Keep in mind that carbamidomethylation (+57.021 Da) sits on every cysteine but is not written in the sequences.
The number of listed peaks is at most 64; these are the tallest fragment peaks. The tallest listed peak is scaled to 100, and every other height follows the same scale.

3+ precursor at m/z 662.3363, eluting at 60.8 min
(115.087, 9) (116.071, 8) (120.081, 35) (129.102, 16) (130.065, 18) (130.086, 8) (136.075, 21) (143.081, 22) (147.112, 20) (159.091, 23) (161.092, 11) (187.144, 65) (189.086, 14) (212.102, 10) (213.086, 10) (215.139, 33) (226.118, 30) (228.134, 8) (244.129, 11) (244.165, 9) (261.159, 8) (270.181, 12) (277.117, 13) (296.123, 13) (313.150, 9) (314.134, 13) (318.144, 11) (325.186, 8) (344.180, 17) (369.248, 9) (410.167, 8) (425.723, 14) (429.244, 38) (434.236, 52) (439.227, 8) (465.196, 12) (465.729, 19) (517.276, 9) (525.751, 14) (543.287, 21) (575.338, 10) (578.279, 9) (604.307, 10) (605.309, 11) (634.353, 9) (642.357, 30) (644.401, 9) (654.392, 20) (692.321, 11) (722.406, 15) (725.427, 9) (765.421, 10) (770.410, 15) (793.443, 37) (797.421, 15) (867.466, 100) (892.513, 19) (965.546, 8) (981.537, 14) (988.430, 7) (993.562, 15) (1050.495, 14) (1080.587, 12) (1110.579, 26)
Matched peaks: y1+ +K 147.11 | y4+ +PNA 429.24 | y5+ +N 543.29 | y6+ +V 642.36 | y7+ +Q 770.41 | y8+ +P 867.47 | y8++ 434.24 | b2+ +ST 189.09 | b4+ +FE 465.20 | b5+ +L 578.28 | b6+ +N 692.32 | y1-H2O+ 129.10 | y1-NH3+ 130.09 | y8-NH3++ 425.72 | b3-H2O+ 318.14 | b9-NH3+ 988.43 | a2+ 161.09 | internal PDT-H2O 296.12 | internal PDT 314.13 | internal LNP 325.19 | internal PQVN 439.23 | imm(F) 120.08
Sequences that fit:
- STFELNPDTLPQVNPNAK - 98%
Chemical formula: C87H137N23O30
Calculated monoisotopic mass: 1983.9902 Da
From protein: Coatomer subunit alpha (LOC116294130, A0A6P8HXX5)
Order not fixed by the main ion series: S1-T2, F3-E4, P7-L10, P15-A17
Probably co-isolated: AATSTVAFSDLLK/2 at m/z 662.36, with b2+ 143.08 | b3+ 244.13 | y5+ 575.34 | y6+ 722.41 | y7+ 793.44 | y8+ 892.51 | y9+ 993.56 | y10+ 1080.59

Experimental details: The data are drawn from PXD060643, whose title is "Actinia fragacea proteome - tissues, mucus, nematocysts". The sample material stems from Actinia fragacea. Experimental condition: material: nematocysts; extract: SDT buffer protein extract, trypsin digest. Proteins were proteolysed with trypsin. Recorded on Q Exactive HF.